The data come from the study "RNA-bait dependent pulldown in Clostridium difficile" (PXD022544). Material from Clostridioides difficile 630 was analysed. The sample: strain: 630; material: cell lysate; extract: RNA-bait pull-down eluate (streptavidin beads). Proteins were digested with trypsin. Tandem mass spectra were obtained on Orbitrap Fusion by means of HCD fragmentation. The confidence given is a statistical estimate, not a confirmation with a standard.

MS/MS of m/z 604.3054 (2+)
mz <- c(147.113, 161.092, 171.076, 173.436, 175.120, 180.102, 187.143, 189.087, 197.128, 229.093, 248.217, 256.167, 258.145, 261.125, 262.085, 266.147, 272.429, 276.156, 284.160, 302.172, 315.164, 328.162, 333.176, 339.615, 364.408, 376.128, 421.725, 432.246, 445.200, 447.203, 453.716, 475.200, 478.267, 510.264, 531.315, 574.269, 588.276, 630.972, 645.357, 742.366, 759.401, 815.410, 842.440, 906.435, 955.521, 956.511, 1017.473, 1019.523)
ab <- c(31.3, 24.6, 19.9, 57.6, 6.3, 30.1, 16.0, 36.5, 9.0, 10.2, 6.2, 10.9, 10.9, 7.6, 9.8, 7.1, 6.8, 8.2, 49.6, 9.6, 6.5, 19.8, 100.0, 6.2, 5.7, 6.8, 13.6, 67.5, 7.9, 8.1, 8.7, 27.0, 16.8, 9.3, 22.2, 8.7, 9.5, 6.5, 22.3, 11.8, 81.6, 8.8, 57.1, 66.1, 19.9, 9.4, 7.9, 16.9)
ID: STLM(ox)NNVVGEK [very high, 99%]
Modified residues: oxidation on M4
Mass error: +4.0 ppm
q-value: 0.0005
Measured neutral mass: 1206.596 Da
Order not fixed by the main ion series: S1-T2
Peaks accounted for:
  147.113 y1
  276.156 y2
  333.176 y3
  432.246 y4
  531.315 y5
  645.357 y6
  759.401 y7
  906.435 y8
  1019.523 y9
  510.264 y9(2+)
  189.087 b2
  302.172 b3
  258.145 y2-H2O
  315.164 y3-H2O
  842.440 y8-CH4SO
  955.521 y9-CH4SO
  478.267 y9-CH4SO(2+)
  171.076 b2-H2O
  284.160 b3-H2O
  161.092 a2
  229.093 int NN
  256.167 int VVG
  261.125 int LM(ox)
  262.085 int M(ox)N
  328.162 int NNV
  376.128 int M(ox)NN
  475.200 int M(ox)NNV